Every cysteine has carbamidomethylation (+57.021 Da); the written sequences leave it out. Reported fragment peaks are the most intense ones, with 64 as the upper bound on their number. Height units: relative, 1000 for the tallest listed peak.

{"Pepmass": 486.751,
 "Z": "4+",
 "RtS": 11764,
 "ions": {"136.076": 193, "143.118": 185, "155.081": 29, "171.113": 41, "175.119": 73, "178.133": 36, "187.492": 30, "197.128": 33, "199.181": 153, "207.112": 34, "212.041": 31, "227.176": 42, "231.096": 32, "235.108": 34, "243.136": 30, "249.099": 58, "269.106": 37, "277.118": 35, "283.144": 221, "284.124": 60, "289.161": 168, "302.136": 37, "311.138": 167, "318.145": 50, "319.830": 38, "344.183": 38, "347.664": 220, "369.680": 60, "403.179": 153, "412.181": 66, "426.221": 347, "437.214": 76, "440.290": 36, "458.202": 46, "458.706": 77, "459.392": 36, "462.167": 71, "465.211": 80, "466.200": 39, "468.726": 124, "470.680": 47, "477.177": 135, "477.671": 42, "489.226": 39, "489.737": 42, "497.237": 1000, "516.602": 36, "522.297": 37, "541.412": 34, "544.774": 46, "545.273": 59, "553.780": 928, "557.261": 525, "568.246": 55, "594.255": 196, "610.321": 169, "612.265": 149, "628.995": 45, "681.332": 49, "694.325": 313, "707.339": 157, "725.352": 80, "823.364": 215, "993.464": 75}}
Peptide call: FYATEIILGLEHMHNR - 0.99
Mods: none
Intensity explained: 83%
Protein's organism: Homo sapiens
Observed mass: 1942.975 Da
Stretches of unproven order: F1-Y2, A3-E5
Fragment assignments: immonium Y (136.08); int. LG-CO (143.12); int. LG (171.11); y1 (175.12); int. II-CO (199.18); int. YA-CO (207.11); int. II (227.18); int. TE (231.10); int. YA (235.11); int. HM (269.11); a2 (283.14); int. ATE-H2O (284.12); y2 (289.16); int. ATE (302.14); b2 (311.14); int. TEI (344.18); y5 2+ (347.66); y6-H2O 2+ (403.18); y6 2+ (412.18); y3 (426.22); int. GLEH (437.21); b4-H2O (465.21); y7 2+ (468.73); y8 2+ (497.24); y9-H2O 2+ (544.77); y9-NH3 2+ (545.27); y9 2+ (553.78); y4 (557.26); b5-H2O (594.26); y10 2+ (610.32); b5 (612.27); y5 (694.33); b6-H2O (707.34); b6 (725.35); y6 (823.36); y8 (993.46)

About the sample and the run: Species: Homo sapiens. Recorded for this sample: material: peripheral blood mononuclear cell nuclear extract; treatment: none (nuclear proteome); extract: nuclear extract, FASP digest; method: label-free, SAX fractionation; fraction: SAX pH 4. The protein sample was treated with trypsin for digestion. Fragmentation was done with HCD.